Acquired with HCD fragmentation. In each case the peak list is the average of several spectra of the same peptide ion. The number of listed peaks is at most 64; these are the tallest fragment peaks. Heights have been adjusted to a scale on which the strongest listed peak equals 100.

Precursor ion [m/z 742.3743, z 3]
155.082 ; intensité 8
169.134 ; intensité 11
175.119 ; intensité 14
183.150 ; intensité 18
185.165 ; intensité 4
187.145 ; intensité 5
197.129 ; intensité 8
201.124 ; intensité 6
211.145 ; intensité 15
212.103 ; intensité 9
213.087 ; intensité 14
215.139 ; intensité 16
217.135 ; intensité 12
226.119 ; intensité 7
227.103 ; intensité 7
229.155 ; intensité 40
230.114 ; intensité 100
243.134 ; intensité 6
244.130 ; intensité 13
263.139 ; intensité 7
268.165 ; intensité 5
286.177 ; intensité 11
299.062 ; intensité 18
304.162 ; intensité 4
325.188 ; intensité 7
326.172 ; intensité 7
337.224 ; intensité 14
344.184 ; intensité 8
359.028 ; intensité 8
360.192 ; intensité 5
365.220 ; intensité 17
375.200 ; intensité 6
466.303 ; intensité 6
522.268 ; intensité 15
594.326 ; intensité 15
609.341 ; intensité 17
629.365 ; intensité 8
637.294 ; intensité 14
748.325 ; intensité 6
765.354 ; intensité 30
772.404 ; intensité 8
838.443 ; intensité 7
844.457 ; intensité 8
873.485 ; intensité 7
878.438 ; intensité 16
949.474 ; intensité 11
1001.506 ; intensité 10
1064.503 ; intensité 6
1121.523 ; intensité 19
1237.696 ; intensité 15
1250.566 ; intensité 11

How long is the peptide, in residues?
A total of 20 residues.

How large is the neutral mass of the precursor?
2224.101 Da, the result of (m/z minus 1.00728) times 3.

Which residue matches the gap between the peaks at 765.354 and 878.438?
A difference of 113.084 is observed; it matches leucine or isoleucine (L/I), residue mass 113.084.

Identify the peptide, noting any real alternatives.
1. QTLLFSATLEGDAIQDFAER	99%

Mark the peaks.
175.119 (y1), 187.145 (int. TL-CO), 197.129 (int. TL-H2O), 212.103 (b2-H2O), 213.087 (b2-NH3), 215.139 (int. TL), 230.114 (b2), 243.134 (int. LE), 268.165 (int. ATL-H2O), 286.177 (int. ATL), 304.162 (y2), 325.188 (b3-H2O), 326.172 (b3-NH3), 344.184 (int. TLE), 375.200 (y3), 522.268 (y4), 637.294 (y5), 748.325 (y6-NH3), 765.354 (y6), 844.457 (b8-H2O), 878.438 (y7), 949.474 (y8), 1064.503 (y9), 1121.523 (y10), 1250.566 (y11)

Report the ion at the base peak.
The ion b2 accounts for m/z 230.114: the first 2 residues (QT), charge 1+.

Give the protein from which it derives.
ATP-dependent RNA helicase SrmB (srmB, P21507), residues 183 to 202.

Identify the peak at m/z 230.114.
For m/z 230.114, the assignment is b2: the first 2 residues (QT), charge 1+.

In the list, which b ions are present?
b2.